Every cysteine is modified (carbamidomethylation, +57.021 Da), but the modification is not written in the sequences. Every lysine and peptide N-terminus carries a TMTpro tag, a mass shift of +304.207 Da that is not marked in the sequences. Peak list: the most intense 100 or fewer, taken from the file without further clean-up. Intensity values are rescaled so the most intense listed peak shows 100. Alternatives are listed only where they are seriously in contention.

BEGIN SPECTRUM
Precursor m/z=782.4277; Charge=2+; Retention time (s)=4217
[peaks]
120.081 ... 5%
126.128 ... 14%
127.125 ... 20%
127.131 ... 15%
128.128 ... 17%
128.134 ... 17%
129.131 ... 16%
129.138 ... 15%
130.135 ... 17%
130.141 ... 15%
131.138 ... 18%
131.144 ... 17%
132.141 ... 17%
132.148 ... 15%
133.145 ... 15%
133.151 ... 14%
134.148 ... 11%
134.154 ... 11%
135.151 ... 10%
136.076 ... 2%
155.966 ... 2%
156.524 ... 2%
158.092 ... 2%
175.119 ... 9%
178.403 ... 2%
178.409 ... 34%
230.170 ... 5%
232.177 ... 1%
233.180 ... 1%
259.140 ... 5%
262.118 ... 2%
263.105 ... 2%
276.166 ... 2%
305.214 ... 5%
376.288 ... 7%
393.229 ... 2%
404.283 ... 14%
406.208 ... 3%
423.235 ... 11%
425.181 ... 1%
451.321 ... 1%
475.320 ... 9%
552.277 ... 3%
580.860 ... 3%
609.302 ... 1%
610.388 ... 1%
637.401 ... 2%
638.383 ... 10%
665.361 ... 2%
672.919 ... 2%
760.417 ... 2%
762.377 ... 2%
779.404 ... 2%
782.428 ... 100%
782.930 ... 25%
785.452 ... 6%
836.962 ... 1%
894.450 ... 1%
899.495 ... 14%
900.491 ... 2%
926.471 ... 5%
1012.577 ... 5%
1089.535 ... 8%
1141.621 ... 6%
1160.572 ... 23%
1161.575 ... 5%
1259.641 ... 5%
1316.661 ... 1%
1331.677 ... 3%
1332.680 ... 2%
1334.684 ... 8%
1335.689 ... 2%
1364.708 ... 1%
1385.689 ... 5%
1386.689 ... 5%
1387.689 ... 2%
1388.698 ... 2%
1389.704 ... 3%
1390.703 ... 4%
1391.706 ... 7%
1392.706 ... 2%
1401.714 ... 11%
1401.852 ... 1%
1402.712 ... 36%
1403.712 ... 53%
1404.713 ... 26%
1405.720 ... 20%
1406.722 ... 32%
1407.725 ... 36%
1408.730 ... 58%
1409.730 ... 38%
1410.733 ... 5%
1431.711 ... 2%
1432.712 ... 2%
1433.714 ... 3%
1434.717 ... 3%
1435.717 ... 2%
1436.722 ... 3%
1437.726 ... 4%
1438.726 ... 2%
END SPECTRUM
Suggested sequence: VAYFNIEFTR
Probability: 99%
Modified residues: only the fixed ones
Backbone bonds with an ion: 9 of 9
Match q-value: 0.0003
Source protein: Protein arginine N-methyltransferase 1 (PRMT1, Q99873)
Measured neutral mass: 1562.841 Da
Residues whose order the peaks leave open: none
Ions assigned: 120.081 imm(F), 126.128 tag reporter, 127.125 tag reporter, 127.131 tag reporter, 128.128 tag reporter, 128.134 tag reporter, 129.131 tag reporter, 129.138 tag reporter, 130.135 tag reporter, 130.141 tag reporter, 131.138 tag reporter, 131.144 tag reporter, 132.141 tag reporter, 132.148 tag reporter, 133.145 tag reporter, 133.151 tag reporter, 134.148 tag reporter, 134.154 tag reporter, 135.151 tag reporter, 136.076 imm(Y), 158.092 y_1-NH3, 175.119 y_1, 259.140 y_2-NH3, 276.166 y_2, 305.214 intact tag, 376.288 a_1, 404.283 b_1, 406.208 y_3-NH3, 423.235 y_3, 425.181 internal-YFN, 475.320 b_2, 552.277 y_4, 610.388 a_3, 638.383 b_3, 665.361 y_5, 762.377 y_6-NH3, 779.404 y_6, 782.428 precursor(2+), 782.930 precursor(2+) M+1, 785.452 b_4, 899.495 b_5, 900.491 b_5 M+1, 926.471 y_7, 1012.577 b_6, 1089.535 y_8, 1141.621 b_7, 1160.572 y_9, 1161.575 y_9 M+1

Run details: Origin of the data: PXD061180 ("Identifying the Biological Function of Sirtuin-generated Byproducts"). Source organism: Homo sapiens. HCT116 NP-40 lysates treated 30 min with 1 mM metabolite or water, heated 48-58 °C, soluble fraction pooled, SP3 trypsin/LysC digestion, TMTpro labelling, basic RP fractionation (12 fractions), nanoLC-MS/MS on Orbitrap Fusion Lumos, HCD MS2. The protease used was trypsin. Fragmentation by HCD; spectra measured on Orbitrap Fusion Lumos.